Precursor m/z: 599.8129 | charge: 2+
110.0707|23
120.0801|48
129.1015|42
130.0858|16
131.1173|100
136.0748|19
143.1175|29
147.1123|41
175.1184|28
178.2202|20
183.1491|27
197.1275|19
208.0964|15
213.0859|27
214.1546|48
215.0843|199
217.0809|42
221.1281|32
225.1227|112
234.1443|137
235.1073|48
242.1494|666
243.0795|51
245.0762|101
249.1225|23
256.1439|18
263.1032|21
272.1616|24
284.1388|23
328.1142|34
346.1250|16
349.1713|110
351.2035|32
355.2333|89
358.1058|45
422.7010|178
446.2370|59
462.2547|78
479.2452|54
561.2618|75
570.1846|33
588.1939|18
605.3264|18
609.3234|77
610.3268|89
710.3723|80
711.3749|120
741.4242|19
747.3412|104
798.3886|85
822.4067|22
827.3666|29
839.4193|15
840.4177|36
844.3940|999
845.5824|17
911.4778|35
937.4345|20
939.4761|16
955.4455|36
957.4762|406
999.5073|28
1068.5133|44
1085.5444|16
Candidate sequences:
* IQLPWDS[+27.9949]VGR, 85%
Molecular formula: C54H83N15O16
Cleavages seen: 7 of 9
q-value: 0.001
Protein's organism: Homo sapiens
Fragment matches: y1 at 175.1184; a2 at 214.1546; b2-NH3 at 225.1227; b2 at 242.1494; int(PW-CO) at 256.1439; int(PW) at 284.1388; b3 at 355.2333; y7²⁺ at 422.7010; y4 at 446.2370; y8²⁺ at 479.2452; y5 at 561.2618; y6 at 747.3412; y7-NH3 at 827.3666; y7 at 844.3940; y8-H2O at 939.4761; y8 at 957.4762; y9-NH3 at 1068.5133; y9 at 1085.5444

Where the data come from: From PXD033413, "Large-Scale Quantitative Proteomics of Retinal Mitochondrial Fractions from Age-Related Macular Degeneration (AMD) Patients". Organism of origin: Homo sapiens. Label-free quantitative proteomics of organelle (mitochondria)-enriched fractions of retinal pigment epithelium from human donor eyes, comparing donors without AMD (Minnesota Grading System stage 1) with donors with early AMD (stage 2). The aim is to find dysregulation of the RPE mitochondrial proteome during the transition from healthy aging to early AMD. Recorded for this sample: material: retinal pigment epithelium, organelle-enriched fraction; clinical group: early AMD (Minnesota Grading System stage 2). Proteins were digested with trypsin. MS used: Orbitrap Fusion Lumos.